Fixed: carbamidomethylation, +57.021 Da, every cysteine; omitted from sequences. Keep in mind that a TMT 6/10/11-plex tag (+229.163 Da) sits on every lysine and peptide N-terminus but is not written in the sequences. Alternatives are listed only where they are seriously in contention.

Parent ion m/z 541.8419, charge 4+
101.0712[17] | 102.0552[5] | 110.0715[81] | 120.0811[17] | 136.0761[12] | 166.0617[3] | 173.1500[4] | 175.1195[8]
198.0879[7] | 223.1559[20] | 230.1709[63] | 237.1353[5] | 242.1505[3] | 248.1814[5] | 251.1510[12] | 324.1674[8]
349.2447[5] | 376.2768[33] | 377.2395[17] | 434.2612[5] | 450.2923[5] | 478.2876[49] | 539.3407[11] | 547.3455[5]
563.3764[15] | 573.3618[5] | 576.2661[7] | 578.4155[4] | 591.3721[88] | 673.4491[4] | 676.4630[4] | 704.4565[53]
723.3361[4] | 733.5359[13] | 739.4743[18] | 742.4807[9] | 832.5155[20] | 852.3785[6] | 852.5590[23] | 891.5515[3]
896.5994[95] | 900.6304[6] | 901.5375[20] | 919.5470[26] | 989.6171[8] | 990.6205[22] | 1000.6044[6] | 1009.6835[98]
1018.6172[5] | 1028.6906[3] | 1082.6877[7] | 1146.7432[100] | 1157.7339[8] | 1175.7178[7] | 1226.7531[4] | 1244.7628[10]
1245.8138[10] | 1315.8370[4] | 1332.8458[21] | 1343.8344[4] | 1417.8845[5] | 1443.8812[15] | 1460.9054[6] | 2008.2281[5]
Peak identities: 376.2768 [y1 +K] | 733.5359 [y2 +K] | 896.5994 [y3 +Y] | 1009.6835 [y4 +I] | 1146.7432 [y5 +H] | 1245.8138 [y6 +V] | 1332.8458 [y7 +S] | 1460.9054 [y8 +Q] | 377.2395 [b1 +F] | 478.2876 [b2 +T] | 591.3721 [b3 +L] | 704.4565 [b4 +L] | 832.5155 [b5 +Q] | 919.5470 [b6 +S] | 1018.6172 [b7 +V] | 1443.8812 [y8-NH3] | 573.3618 [b3-H2O] | 901.5375 [b6-H2O] | 1000.6044 [b7-H2O] | 349.2447 [a1] | 450.2923 [a2] | 563.3764 [a3] | 676.4630 [a4] | 891.5515 [a6] | 990.6205 [a7] | 223.1559 [int HI-CO] | 237.1353 [int VH] | 242.1505 [int LQ] | 251.1510 [int HI] | 324.1674 [int SVH] | 101.0712 [imm Q] | 110.0715 [imm H] | 120.0811 [imm F] | 136.0761 [imm Y] | 230.1709 [intact tag]
Peptide: FTLLQSVHIYKK
Confidence: 99%
Theoretical neutral mass: 2163.3388 Da
Precursor error: -0.2 ppm
Intensity explained: 83%
Bond coverage: 11 of 11
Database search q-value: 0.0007
Taxon: Homo sapiens
Stretches of unproven order: none

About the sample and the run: Derived from Homo sapiens. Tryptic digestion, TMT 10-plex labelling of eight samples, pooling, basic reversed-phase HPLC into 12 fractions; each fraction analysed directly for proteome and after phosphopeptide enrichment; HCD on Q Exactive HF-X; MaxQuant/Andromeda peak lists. Experimental condition: strain: iPSC line with NKX2-1 GFP and SFTPC tdTomato reporters; material: iPSC-derived alveolar epithelial type 2 cells; genotype: doxycycline-inducible KRAS G12D in AAVS1; extract: whole proteome; tmt mix: doxycycline vs vehicle. The proteins underwent trypsin digestion. The instrument used was Q Exactive HF-X. Charge deconvolution was applied to those fragments whose charge was readable.